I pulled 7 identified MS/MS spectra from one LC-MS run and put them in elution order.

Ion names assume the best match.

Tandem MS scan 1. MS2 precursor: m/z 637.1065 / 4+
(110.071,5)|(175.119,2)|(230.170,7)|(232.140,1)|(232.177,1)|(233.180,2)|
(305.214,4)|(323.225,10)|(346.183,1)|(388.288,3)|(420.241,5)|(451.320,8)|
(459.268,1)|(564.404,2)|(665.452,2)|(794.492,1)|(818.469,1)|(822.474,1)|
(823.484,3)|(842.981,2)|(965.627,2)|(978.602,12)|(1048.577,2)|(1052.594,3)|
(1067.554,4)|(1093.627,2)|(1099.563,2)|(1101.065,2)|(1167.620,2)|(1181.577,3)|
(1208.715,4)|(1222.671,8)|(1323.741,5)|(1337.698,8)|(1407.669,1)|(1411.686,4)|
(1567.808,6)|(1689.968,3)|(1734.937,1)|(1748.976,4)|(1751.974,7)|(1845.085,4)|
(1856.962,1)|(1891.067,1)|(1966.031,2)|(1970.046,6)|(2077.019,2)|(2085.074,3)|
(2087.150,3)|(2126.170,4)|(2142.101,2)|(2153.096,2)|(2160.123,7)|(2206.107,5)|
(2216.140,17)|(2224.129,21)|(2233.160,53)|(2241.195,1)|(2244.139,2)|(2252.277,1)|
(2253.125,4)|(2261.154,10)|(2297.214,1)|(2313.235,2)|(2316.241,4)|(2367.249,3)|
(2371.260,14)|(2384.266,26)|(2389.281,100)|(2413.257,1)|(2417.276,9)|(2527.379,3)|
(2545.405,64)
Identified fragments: 175.119: y1 +R; 232.140: y2 +G; 346.183: y3 +N; 459.268: y4 +I; 978.602: y6 +SK[+304.2071]; 1093.627: y7 +D; 1222.671: y8 +E; 1337.698: y9 +D; 2126.170: y13; 420.241: b1 +[+304.2071]-D; 965.627: b3 +LK[+304.2071]; 1208.715: b5 +QD; 1323.741: b6 +D; 1567.808: b8 +ED; 2087.150: b10 +SK[+304.2071]; 2545.405: precursor; 305.214: whole tag
Call: [+304.2071]-DLK[+304.2071]QDDEDSK[+304.2071]INGR
Reliability: 0.99

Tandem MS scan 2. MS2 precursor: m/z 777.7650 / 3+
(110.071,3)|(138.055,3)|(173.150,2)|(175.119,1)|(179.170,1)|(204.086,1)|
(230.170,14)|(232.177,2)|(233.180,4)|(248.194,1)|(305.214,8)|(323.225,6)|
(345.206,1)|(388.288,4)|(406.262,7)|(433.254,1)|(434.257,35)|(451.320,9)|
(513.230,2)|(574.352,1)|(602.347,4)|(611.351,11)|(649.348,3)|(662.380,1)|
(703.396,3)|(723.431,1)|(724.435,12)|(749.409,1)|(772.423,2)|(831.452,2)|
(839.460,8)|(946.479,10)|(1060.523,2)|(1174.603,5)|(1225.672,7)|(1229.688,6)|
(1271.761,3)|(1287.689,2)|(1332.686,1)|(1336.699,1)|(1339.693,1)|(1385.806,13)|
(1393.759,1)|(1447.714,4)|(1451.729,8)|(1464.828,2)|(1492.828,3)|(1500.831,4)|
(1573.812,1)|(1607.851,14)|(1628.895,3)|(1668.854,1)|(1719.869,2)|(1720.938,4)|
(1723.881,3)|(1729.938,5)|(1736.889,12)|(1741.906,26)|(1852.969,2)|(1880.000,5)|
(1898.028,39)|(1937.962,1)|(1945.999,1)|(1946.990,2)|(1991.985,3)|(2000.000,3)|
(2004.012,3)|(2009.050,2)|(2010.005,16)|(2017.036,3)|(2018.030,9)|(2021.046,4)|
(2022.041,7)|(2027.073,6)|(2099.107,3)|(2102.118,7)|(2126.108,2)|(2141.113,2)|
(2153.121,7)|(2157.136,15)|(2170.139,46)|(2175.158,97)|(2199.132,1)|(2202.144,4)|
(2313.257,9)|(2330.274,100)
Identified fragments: 451.320: y1 +K[+304.2071]; 611.351: y2 +C[+57.0215]; 724.435: y3 +I; 839.460: y4 +D; 1271.761: y5 +K[+304.2071]; 1385.806: y6 +N; 1500.831: y7 +D; 1628.895: y8 +Q; 1729.938: y9 +T; 1898.028: y11 +PA; 434.257: b1 +[+304.2071]-E; 602.347: b3 +PA; 703.396: b4 +T; 831.452: b5 +Q; 946.479: b6 +D; 1060.523: b7 +N; 1492.828: b8 +K[+304.2071]; 1607.851: b9 +D; 1720.938: b10 +I; 406.262: a1; 574.352: a3; 1464.828: a8; 513.230: int. PATQD; 662.380: int. DNK[+304.2071]; 305.214: whole tag
Call: [+304.2071]-EPATQDNK[+304.2071]DIC[+57.0215]K[+304.2071]
Reliability: 0.99

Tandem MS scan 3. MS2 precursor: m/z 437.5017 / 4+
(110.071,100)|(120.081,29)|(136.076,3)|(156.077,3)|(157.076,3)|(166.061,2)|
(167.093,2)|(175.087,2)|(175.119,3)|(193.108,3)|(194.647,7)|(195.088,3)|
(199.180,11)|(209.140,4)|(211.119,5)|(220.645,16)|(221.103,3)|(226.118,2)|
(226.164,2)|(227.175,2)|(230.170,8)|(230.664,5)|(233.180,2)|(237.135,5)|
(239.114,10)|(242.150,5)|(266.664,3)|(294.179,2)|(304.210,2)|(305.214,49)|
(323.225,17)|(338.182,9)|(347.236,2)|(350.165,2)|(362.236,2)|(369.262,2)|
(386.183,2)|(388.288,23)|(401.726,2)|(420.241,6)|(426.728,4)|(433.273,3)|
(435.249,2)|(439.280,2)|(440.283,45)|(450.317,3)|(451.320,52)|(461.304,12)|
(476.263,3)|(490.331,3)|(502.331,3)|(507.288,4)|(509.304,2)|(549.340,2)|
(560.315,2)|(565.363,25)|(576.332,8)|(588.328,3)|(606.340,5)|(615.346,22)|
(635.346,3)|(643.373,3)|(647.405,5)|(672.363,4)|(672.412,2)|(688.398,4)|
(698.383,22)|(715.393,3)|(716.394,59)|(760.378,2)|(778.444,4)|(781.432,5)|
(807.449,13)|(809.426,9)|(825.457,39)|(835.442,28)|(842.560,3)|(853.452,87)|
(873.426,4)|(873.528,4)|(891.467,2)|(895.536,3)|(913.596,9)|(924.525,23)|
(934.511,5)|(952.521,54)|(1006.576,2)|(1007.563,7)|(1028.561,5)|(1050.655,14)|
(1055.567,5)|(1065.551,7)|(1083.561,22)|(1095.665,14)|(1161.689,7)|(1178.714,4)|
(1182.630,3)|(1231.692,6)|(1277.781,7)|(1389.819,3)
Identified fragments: 451.320: y1 +K[+304.2071]; 226.164: y1²⁺; 565.363: y2 +N; 615.346: b2 +[+304.2071]-YF; 716.394: b3 +T; 853.452: b4 +H; 952.521: b5 +V; 1083.561: b6 +M; 1182.630: b7 +V; 647.405: y3-NH3; 778.444: y4-NH3; 698.383: b3-H2O; 835.442: b4-H2O; 934.511: b5-H2O; 1065.551: b6-H2O; 440.283: a1; 688.398: a3; 825.457: a4; 924.525: a5; 1055.567: a6; 209.140: int. HV-CO; 211.119: int. TH-CO; 221.103: int. TH-H2O; 237.135: int. HV; 239.114: int. TH; 338.182: int. THV; 386.183: int. FTH; 110.071: Imm-H; 120.081: Imm-F; 136.076: Imm-Y; 305.214: whole tag
Call: [+304.2071]-YFTHVMVNK[+304.2071]
Reliability: 0.99

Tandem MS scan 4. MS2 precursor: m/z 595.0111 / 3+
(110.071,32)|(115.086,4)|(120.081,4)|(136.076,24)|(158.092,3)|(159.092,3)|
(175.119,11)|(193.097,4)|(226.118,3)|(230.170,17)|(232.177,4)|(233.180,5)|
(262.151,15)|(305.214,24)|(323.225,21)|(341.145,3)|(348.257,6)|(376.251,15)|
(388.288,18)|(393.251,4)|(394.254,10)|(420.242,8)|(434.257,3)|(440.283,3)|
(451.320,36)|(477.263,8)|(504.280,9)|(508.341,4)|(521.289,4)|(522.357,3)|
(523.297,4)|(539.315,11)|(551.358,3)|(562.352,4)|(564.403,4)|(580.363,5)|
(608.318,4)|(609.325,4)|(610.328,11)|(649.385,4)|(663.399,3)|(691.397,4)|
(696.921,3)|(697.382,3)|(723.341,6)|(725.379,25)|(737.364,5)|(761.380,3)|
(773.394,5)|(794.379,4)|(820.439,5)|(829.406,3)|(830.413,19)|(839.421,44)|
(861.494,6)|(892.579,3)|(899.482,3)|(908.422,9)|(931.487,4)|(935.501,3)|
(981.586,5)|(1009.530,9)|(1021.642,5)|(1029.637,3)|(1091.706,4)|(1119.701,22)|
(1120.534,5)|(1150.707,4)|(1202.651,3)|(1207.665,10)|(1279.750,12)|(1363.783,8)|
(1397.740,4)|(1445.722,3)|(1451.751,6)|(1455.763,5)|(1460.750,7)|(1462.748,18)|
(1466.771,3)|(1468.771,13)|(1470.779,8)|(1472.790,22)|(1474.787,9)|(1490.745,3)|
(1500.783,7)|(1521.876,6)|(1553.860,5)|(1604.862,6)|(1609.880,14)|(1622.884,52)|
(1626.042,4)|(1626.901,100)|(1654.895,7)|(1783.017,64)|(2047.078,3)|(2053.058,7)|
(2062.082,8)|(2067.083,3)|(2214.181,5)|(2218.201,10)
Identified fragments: 175.119: y1 +R; 262.151: y2 +S; 504.280: y4 +LE; 761.380: y6 +QE; 931.487: y8 +GL; 1363.783: y9 +K[+304.2071]; 420.242: b1 +[+304.2071]-D; 1150.707: b5; 1279.750: b6 +E; 696.921: b7²⁺ +L; 1521.876: b8 +E; 158.092: y1-NH3; 1783.017: precursor; 305.214: whole tag
Call: [+304.2071]-DK[+304.2071]GLQELESR
Reliability: 0.90

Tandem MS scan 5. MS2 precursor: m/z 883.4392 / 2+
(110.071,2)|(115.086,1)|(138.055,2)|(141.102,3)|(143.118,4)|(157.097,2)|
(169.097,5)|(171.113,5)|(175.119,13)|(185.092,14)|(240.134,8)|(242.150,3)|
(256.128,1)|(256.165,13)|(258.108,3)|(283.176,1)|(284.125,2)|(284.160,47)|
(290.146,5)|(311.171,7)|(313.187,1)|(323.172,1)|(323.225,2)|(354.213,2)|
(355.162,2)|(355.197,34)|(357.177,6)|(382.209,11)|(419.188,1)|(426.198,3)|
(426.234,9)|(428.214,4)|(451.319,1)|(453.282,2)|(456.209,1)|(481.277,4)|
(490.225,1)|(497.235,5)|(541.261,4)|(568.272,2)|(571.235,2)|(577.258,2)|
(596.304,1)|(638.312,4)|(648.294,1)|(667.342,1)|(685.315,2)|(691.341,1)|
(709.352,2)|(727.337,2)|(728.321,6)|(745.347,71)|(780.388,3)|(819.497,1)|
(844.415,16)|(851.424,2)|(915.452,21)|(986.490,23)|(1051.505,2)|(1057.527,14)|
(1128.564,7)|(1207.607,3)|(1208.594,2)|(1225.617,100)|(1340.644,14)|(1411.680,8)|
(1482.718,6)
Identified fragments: 175.119: y1 +R; 290.146: y2 +D; 419.188: y3 +E; 490.225: y4 +A; 577.258: y5 +S; 648.294: y6 +A; 745.347: y7 +P; 844.415: y8 +V; 915.452: y9 +A; 986.490: y10 +A; 1057.527: y11 +A; 1128.564: y12 +A; 1225.617: y13 +P; 1340.644: y14 +D; 1411.680: y15 +A; 1482.718: y16 +A; 185.092: b2 +[+42.0106]-AA; 284.160: b3 +V; 355.197: b4 +A; 426.234: b5 +A; 541.261: b6 +D; 638.312: b7 +P; 709.352: b8 +A; 780.388: b9 +A; 851.424: b10 +A; 727.337: y7-H2O; 728.321: y7-NH3; 1207.607: y13-H2O; 1208.594: y13-NH3; 691.341: b8-H2O; 157.097: a2; 256.165: a3; 141.102: int. PA-CO; 143.118: int. AV-CO; 169.097: int. PA; 171.113: int. AV; 240.134: int. PAA; 242.150: int. AVA; 256.128: int. PAS; 258.108: int. AAD; 284.125: int. ADP; 311.171: int. PAAA; 313.187: int. AVAA; 355.162: int. AADP; 357.177: int. VAAD; 382.209: int. PAAAA; 456.209: int. PASAE; 481.277: int. PAAAAV; 571.235: int. PASAED
Call: [+42.0106]-AAVAADPAAAAVPASAEDR
Reliability: 0.99

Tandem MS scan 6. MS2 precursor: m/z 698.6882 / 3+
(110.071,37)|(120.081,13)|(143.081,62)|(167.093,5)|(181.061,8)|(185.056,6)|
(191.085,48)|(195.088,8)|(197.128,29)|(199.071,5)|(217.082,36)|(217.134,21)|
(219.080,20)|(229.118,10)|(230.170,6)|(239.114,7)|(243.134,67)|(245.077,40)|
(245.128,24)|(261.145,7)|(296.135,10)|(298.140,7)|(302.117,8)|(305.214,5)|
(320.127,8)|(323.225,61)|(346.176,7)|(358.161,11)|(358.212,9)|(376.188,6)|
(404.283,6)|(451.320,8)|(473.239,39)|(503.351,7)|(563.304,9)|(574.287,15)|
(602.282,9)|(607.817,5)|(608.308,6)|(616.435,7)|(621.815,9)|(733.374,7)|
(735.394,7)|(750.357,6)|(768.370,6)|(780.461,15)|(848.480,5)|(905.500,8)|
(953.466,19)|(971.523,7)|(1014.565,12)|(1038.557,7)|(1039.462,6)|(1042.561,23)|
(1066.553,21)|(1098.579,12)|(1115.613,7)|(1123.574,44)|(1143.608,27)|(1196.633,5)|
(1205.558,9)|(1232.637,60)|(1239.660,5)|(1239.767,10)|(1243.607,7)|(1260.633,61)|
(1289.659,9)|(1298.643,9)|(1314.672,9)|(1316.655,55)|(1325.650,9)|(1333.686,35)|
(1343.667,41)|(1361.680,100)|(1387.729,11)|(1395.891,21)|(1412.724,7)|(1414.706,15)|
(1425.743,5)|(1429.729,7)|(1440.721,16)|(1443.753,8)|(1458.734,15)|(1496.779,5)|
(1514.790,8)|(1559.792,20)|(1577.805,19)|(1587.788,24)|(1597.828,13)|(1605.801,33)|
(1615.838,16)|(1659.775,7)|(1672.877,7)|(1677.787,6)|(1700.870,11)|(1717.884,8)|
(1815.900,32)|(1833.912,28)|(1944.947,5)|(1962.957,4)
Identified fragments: 261.145: y2 +EL; 733.374: y6; 953.466: b7; 1066.553: b8 +L; 1123.574: b9 +G; 1260.633: b10 +H; 1361.680: b11 +T; 1458.734: b12 +P; 1605.801: b13 +F; 1833.912: b15 +LD; 1962.957: b16 +E; 243.134: y2-H2O; 358.161: y3-H2O; 1243.607: b10-NH3; 621.815: b10-H2O²⁺; 1343.667: b11-H2O; 1440.721: b12-H2O; 1587.788: b13-H2O; 1700.870: b14-H2O; 1815.900: b15-H2O; 1944.947: b16-H2O; 1038.557: a8; 1232.637: a10; 1333.686: a11; 1577.805: a13; 296.135: int. GHT; 346.176: int. TPF; 358.212: int. PFL; 376.188: int. FLD; 473.239: int. PFLD; 602.282: int. PFLDE; 110.071: Imm-H; 120.081: Imm-F; 305.214: whole tag
Call: [+304.2071]-SMTASGNLGHTPFLDEL
Reliability: 0.99

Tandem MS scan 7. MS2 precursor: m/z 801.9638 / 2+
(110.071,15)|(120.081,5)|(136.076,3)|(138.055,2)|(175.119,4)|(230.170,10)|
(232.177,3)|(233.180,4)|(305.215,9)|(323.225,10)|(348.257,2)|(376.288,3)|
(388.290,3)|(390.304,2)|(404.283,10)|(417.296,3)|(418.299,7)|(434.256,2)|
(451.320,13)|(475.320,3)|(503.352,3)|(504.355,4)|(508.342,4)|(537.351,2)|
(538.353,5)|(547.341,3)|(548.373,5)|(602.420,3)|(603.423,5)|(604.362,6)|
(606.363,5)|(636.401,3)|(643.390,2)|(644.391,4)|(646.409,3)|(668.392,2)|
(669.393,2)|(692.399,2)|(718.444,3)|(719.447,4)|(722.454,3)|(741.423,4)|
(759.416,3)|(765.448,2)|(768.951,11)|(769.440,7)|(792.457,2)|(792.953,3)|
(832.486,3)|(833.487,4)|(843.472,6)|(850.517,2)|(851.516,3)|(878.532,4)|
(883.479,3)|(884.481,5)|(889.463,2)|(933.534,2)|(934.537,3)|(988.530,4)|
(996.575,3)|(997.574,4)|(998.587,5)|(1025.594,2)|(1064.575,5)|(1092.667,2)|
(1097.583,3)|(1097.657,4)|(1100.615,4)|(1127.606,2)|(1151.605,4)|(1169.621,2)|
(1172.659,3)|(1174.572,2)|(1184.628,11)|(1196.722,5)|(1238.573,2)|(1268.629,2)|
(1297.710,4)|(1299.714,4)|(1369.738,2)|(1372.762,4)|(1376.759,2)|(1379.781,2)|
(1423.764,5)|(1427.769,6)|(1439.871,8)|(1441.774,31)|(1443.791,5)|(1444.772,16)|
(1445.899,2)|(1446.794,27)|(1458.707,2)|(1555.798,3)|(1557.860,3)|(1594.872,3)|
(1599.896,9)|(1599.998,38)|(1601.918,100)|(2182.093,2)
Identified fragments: 451.320: y1 +K[+304.2071]; 538.353: y2 +S; 669.393: y3 +M; 884.481: y5 +NT; 997.574: y6 +L; 418.299: b1 +[+304.2071]-L; 475.320: b2 +G; 606.363: b3 +M; 719.447: b4 +L; 833.487: b5 +N; 934.537: b6 +T; 390.304: a1; 792.953: precursor-H2O²⁺; 305.215: whole tag
Call: [+304.2071]-LGMLNTMSK[+304.2071]
Reliability: 0.90

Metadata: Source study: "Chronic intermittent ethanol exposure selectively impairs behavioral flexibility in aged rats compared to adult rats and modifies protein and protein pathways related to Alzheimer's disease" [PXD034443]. Taxon: Rattus norvegicus. Experimental condition: material: hippocampus; time: young adult (8 weeks old at start); tmt mix: ethanol gavage and water gavage rats; fraction: 22. Proteins were cut into peptides with trypsin. Which instrument? Q Exactive HF.